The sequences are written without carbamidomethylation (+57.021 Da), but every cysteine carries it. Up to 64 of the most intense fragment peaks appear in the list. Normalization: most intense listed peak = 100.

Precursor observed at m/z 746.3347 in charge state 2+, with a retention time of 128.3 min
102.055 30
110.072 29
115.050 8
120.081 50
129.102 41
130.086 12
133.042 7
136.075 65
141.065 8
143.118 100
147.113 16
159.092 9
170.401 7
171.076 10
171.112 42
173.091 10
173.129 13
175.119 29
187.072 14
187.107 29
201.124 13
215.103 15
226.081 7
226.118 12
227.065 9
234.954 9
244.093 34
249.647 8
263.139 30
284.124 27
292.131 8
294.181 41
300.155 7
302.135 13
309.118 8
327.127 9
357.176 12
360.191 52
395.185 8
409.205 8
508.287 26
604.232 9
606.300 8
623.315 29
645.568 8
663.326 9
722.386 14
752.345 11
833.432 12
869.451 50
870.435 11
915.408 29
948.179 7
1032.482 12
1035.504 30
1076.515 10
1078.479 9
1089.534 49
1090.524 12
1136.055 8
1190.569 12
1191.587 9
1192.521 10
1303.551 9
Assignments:
m/z 147.113: y1
m/z 294.181: y2
m/z 409.205: y3
m/z 752.345: y6
m/z 915.408: y7
m/z 1078.479: y8
m/z 1192.521: y9
m/z 171.112: b2
m/z 300.155: b3
m/z 129.102: y1-H2O
m/z 130.086: y1-NH3
m/z 1303.551: y10-H2O
m/z 143.118: a2
m/z 357.176: int IEN
m/z 102.055: imm(E)
m/z 120.081: imm(F)
m/z 136.075: imm(Y)
Interpretation: GIENYYDDLDFK
Confidence: 0.99
PTMs: none
Calculated monoisotopic mass: 1490.6565 Da
Precursor mass error: -1.1 ppm
Bonds covered: 8 of 11
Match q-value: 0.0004
Organism: Homo sapiens
Order taken from the database: G1-I2, D7-L9

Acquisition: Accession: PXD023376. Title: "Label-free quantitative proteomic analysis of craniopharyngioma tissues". The sample is from Homo sapiens. Sample details: material: tumor tissue; clinical group: papillary craniopharyngioma. Peptides were generated by digestion with trypsin. The fragmentation method was HCD, and the measurements were made on Q Exactive Plus.